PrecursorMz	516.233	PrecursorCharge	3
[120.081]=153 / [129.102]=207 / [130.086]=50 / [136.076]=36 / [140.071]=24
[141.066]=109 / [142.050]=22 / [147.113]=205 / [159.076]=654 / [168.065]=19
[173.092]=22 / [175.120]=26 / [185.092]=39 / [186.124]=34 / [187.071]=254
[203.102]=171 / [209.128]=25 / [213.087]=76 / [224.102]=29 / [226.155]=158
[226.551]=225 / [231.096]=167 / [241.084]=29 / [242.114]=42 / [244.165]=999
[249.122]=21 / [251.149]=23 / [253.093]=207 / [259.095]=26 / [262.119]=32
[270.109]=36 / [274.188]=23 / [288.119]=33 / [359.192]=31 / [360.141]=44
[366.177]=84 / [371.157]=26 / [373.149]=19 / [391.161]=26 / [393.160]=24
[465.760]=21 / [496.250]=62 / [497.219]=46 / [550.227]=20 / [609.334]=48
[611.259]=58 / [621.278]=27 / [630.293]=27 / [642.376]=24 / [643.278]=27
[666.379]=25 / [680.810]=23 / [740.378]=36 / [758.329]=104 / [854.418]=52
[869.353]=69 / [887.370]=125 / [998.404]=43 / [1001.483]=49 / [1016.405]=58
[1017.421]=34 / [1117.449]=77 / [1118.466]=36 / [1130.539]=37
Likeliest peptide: DATEEFNMLHDPK
Confidence in the match: very high, 99%
Theoretical neutral mass: 1545.6770 Da; Matched intensity: 75%; Bonds covered: 11 of 12; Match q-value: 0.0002; Measured neutral mass: 1545.677 Da; Order taken from the database: D1-A2
Ions assigned:
120.081,imm. F
129.102,y1-H2O
130.086,y1-NH3
147.113,y1
159.076,a2
173.092,int. AT
185.092,int. DP-CO
187.071,b2
203.102,int. TE-CO
213.087,int. DP
226.155,y2-H2O
231.096,int. TE
241.084,int. EE-H2O
244.165,y2
251.149,int. LH
253.093,int. HD
259.095,int. EE
262.119,int. FN
270.109,b3-H2O
288.119,b3
359.192,y3
360.141,int. TEE
366.177,int. LHD
373.149,int. EFN-H2O
391.161,int. EFN
393.160,int. FNM
496.250,y4
497.219,int. MLHD
609.334,y5
621.278,y10-H2O^2
630.293,y10^2
680.810,y11^2
740.378,y6
854.418,y7
1001.483,y8
1130.539,y9

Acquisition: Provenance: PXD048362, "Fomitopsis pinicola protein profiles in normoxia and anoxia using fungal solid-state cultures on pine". Species of origin: Fomitopsis pinicola. Proteins were digested with trypsin. MS instrument: Orbitrap Exploris 480.